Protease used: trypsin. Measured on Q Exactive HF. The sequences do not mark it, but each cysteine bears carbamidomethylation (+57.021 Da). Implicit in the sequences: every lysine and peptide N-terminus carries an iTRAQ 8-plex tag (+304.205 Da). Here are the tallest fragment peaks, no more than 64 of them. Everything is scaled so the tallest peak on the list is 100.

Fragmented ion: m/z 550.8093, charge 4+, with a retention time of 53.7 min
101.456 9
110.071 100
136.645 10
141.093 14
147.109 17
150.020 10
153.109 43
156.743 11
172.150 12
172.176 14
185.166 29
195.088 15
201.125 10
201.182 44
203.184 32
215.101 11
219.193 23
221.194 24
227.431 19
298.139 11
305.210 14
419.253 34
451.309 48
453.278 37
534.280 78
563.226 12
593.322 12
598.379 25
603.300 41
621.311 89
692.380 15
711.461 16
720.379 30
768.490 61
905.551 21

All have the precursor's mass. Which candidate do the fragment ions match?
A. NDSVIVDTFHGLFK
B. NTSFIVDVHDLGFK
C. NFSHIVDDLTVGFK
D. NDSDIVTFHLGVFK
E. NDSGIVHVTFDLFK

A

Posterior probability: 0.99
Peak annotations: 110.071 = immonium H, 621.311 = b3, 534.280 = b2, 768.490 = y4, 451.309 = y1, 603.300 = b3-H2O, 453.278 = y5 2+, 419.253 = b1, 720.379 = b4, 598.379 = y2, 905.551 = y5, 711.461 = y3, 195.088 = internal-HG, 692.380 = a4, 305.210 = tag ion, 593.322 = a3, 215.101 = internal-VD